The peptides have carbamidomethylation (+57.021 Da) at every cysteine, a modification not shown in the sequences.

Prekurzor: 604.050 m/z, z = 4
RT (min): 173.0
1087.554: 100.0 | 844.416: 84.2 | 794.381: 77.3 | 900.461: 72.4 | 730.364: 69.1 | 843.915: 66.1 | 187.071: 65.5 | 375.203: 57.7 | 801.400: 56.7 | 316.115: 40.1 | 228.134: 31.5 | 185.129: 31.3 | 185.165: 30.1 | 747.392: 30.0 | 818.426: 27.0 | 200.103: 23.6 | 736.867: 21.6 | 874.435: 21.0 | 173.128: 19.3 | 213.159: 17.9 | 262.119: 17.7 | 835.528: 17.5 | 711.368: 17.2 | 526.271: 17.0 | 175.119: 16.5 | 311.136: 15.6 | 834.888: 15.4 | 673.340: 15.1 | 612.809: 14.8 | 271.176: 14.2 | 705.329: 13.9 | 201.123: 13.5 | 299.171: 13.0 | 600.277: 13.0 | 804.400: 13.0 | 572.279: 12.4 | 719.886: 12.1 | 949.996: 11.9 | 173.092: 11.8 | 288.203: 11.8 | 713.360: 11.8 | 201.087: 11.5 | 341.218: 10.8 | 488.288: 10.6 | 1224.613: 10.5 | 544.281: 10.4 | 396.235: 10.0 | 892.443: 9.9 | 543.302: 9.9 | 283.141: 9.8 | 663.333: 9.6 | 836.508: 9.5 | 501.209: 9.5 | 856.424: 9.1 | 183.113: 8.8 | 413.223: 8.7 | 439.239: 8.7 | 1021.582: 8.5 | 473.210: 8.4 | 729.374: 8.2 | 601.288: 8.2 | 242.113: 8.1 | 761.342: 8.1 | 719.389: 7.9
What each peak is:
175.119  y1
413.223  y3
705.329  y5
804.400  y6
1087.554  y9
544.281  y9^2
1224.613  y10
612.809  y10^2
663.333  y11^2
736.867  y12^2
794.381  y13^2
843.915  y14^2
900.461  y15^2
949.996  y16^2
187.071  b2
316.115  b3
200.103  AGA internal
228.134  GAV internal
299.171  AGAV internal
341.218  GAVL internal
501.209  DFTH internal
844.416  y14^2 M+1
Peptide call: DAEAGAVLVDFTHPSVVYEHTR (confidence 99%)
Intensity explained: 50%
Backbone bonds with an ion: 14 of 21
Precursor neutral mass: 2412.171 Da

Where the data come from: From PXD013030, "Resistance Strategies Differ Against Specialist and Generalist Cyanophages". Sample details: organism: Synechococcus; treatment: cyanophage infection. The protein sample was treated with trypsin for digestion. Instrument = Q Exactive; fragmentation = HCD.